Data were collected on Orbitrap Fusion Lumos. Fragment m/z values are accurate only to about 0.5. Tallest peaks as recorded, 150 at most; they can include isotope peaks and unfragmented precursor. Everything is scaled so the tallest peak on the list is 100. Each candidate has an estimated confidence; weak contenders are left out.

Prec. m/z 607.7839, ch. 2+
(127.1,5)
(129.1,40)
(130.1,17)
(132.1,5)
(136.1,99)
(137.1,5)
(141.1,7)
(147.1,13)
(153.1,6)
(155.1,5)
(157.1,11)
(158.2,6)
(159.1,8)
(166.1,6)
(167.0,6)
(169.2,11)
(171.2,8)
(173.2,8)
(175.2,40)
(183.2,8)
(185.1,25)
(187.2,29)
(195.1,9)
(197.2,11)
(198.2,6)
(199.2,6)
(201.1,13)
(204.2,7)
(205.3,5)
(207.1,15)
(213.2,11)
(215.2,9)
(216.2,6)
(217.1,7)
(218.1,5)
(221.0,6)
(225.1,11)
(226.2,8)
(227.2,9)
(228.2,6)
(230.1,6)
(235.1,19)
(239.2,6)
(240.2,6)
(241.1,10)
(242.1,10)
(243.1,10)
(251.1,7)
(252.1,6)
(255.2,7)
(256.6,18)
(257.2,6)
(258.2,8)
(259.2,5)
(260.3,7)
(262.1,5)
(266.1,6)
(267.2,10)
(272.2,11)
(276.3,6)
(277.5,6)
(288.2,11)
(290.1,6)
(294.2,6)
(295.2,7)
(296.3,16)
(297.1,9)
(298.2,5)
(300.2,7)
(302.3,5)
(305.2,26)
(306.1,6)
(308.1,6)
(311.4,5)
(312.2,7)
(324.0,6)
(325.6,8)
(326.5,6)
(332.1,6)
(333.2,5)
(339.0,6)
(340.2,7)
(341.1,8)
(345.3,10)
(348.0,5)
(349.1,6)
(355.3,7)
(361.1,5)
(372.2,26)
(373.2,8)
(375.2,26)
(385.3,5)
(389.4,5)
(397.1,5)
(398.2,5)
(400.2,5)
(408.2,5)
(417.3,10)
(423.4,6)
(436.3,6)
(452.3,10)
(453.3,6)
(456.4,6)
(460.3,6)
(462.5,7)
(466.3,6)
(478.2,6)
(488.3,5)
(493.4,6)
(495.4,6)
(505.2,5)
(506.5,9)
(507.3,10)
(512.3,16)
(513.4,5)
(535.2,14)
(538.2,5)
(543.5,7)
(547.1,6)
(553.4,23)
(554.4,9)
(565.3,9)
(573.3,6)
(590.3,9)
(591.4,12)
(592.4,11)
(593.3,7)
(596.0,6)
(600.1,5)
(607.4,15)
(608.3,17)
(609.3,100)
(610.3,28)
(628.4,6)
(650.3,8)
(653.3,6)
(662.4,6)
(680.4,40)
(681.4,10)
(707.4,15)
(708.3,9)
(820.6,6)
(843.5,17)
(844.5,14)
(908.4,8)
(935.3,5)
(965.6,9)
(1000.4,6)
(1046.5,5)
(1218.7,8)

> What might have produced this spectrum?
[Gln->pyro-Glu]-QEMYAPHSIR
Probability: 0.99

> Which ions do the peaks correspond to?
175.2,y1
288.2,y2
375.2,y3
512.3,y4
305.2,y5²⁺
680.4,y6
843.5,y7
241.1,b2
372.2,b3
535.2,b4
157.1,y1-H2O
591.4,y5-H2O
662.4,y6-H2O
213.2,a2
507.3,a4
136.1,Y immonium
373.2,b3 isotope
513.4,y4 isotope
681.4,y6 isotope